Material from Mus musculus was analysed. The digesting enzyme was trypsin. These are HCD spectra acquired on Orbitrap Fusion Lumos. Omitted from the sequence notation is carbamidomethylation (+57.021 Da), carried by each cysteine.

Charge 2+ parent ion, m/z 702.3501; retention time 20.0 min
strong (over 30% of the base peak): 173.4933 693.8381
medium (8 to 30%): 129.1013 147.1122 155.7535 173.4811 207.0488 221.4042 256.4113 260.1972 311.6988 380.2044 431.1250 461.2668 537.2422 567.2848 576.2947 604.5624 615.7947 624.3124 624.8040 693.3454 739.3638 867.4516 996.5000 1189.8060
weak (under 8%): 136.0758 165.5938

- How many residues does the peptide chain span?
  A total of 12 residues.

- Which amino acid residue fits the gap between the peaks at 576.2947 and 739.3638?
  The observed gap, 163.0691, agrees with the residue mass of tyrosine (Y), 163.0633.

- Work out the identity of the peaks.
  a(2)+	129.1013
immonium Y	136.0758
y(1)+	147.1122
y(2)+	260.1972
y(4)+	461.2668
b(5)+	537.2422
y(9)++	567.2848
y(5)+	576.2947
y(10)-NH3++	615.7947
y(10)++	624.3124
precursor-H2O++	693.3454
precursor-NH3++	693.8381
y(6)+	739.3638
y(7)+	867.4516
y(8)+	996.5000

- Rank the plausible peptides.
  GVNHEKYDNSLK, probability 99%